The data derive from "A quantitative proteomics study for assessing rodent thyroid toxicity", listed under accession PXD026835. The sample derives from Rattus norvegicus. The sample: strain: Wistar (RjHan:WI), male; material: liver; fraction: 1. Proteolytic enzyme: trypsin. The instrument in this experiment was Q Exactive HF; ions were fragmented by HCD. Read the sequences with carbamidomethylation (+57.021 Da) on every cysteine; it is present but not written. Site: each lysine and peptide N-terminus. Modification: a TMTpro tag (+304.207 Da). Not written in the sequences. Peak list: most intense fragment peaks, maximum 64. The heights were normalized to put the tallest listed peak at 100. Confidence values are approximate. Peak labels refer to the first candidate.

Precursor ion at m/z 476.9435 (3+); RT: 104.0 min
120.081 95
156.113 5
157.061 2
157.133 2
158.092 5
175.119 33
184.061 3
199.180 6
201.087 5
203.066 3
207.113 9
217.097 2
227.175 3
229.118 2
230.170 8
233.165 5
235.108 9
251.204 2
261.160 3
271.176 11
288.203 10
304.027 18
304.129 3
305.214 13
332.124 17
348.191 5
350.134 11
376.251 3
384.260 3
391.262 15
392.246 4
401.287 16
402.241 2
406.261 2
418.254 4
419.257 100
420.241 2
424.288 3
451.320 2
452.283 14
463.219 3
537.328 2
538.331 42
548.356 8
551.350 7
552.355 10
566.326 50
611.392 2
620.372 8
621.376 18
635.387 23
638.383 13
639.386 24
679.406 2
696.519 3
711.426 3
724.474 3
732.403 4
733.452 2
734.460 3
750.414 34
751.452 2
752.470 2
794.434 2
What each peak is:
175.119	y1 +R
288.203	y2 +I
401.287	y3 +L
548.356	y4 +F
635.387	y5 +S
750.414	y6 +D
419.257	b1 +N
566.326	b2 +F
679.406	b3 +I
794.434	b4 +D
158.092	y1-NH3
271.176	y2-NH3
384.260	y3-NH3
732.403	y6-H2O
391.262	a1
538.331	a2
199.180	internal LI-CO
203.066	internal DS
207.113	internal SF-CO
217.097	internal SF-H2O
227.175	internal LI
229.118	internal ID
233.165	internal FI-CO
235.108	internal SF
261.160	internal FI
332.124	internal DSF-H2O
348.191	internal SFL
350.134	internal DSF
463.219	internal FIDS
120.081	Imm-F
305.214	tag ion
Top hit: NFIDSFLIR
Estimated confidence: 0.99
Modifications: only the fixed ones
Molecular formula: C61[13C]7H106N14[15N]2O17
Matched intensity: 75%
Cleavages seen: 8 of 8
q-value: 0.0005
Measured neutral mass: 1427.809 Da
Order taken from the database: none